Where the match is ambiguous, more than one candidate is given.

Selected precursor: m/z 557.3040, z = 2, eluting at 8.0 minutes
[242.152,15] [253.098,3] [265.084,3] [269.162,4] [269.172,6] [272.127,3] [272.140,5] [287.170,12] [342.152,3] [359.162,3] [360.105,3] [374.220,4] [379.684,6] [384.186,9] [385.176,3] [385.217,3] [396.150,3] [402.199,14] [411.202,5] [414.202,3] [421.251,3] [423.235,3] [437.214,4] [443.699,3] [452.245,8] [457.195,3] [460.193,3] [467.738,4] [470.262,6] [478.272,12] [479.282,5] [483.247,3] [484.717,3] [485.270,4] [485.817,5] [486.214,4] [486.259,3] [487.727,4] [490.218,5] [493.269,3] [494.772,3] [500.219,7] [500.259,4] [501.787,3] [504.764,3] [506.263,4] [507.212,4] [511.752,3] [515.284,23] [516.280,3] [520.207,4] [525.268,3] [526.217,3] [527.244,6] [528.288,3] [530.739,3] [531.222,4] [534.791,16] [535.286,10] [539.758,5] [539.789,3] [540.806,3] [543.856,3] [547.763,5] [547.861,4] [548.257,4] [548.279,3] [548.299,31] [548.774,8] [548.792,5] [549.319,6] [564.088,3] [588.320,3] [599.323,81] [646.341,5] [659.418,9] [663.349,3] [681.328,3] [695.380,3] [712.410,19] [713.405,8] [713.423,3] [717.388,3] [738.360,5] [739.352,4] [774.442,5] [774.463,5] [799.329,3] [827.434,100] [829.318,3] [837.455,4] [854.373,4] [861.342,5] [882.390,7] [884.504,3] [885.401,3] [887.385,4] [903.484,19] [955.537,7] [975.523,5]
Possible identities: {"(cam)-TKDLPQAQR": 0.70}
Precursor neutral mass: 1112.593 Da
Matched peaks:
  269.162 b2-H2O
  287.170 b2
  374.220 y3
  384.186 b3-H2O
  385.176 b3-NH3
  402.199 b3
  478.272 y8++
  515.284 b4
  548.299 p-H2O++
  548.792 p-NH3++
  599.323 y5
  695.380 y6-NH3
  712.410 y6
  827.434 y7
  955.537 y8

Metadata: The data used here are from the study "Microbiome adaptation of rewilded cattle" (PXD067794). Species of origin: Bos taurus. The study examines the gut microbiome of a herd of rewilded cattle foraging on forest plants, grasses and seaweeds, using metagenomics, metaproteomics and plant DNA sequencing. Faecal samples from one collection period were analysed by metaproteomics to see which forages are digested and how microbial functions look. Sample conditions: material: feces; setting: rewilded free-ranging herd, forest and coastal foraging; extract: microbial cell protein, in-gel tryptic digest. The proteins underwent trypsin digestion. The data come from timsTOF Pro.